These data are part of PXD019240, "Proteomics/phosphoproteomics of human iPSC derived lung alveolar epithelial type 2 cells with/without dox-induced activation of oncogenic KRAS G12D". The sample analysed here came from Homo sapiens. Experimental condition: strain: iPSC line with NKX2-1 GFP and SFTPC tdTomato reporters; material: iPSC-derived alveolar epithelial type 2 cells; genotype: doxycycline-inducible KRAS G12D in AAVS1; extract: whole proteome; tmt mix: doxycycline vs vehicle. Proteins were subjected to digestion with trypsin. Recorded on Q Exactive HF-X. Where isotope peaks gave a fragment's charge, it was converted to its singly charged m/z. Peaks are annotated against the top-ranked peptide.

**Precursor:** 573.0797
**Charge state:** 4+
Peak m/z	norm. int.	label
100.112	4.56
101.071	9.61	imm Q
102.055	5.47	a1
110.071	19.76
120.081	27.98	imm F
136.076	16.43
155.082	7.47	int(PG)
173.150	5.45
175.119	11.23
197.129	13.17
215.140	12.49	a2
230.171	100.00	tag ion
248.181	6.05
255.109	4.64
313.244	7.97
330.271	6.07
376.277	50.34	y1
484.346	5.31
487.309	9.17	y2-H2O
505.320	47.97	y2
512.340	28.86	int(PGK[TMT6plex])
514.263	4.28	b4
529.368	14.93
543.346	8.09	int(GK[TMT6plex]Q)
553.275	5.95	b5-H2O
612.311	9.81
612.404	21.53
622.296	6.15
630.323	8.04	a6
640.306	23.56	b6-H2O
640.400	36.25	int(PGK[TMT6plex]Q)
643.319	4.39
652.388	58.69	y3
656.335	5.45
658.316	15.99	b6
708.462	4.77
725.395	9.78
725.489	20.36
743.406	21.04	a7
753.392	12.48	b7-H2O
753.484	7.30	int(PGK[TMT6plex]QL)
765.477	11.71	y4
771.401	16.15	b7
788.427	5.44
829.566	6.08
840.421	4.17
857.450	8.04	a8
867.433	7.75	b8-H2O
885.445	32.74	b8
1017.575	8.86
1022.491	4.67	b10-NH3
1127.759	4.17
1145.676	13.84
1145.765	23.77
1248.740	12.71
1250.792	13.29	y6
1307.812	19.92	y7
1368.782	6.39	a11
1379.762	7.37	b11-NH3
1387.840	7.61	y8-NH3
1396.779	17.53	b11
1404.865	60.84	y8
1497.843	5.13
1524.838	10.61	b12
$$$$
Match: EIDRGSLNPGK[TMT6plex]QLFEK[TMT6plex]
Confidence: 99%
Chemical formula: C96[13C]8H171N25[15N]2O30
Theoretical neutral mass: 2288.2894 Da
Precursor mass error: +0.1 ppm
Bonds covered: 11 of 15
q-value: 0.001
Neutral mass: 2288.290 Da